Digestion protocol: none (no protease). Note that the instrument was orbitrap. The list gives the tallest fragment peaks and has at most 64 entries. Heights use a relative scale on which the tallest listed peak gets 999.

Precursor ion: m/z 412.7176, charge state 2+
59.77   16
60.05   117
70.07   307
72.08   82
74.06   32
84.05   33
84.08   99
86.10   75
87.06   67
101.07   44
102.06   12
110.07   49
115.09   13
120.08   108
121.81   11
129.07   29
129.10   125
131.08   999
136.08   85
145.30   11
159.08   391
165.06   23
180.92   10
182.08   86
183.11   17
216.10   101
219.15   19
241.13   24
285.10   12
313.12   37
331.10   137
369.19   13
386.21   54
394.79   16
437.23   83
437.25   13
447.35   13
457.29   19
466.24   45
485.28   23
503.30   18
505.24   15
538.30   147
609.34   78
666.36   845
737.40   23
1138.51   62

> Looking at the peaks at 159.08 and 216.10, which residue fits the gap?
A residue mass of 57.02, that of glycine (G), matches the observed gap of 57.02.

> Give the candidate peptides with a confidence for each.
SAGATRVY 99%

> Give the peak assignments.
mz,ion
60.05,a1
72.08,immonium V
74.06,immonium T
101.07,internal AG-CO
129.07,internal AG
131.08,a2
136.08,immonium Y
159.08,b2
182.08,y1
216.10,b3
386.21,internal GATR
437.25,y3
538.30,y4
609.34,y5
666.36,y6
737.40,y7

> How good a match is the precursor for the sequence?
Referenced to the computed m/z of 412.7167, the error is +2.2 ppm.

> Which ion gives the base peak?
The peak at m/z 131.08 comes from a2, that is, the first 2 residues (SA), charge 1+, minus CO.

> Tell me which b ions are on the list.
b2 and b3.

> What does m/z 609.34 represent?
m/z 609.34 corresponds to y5, i.e. the last 5 residues (ATRVY), charge 1+.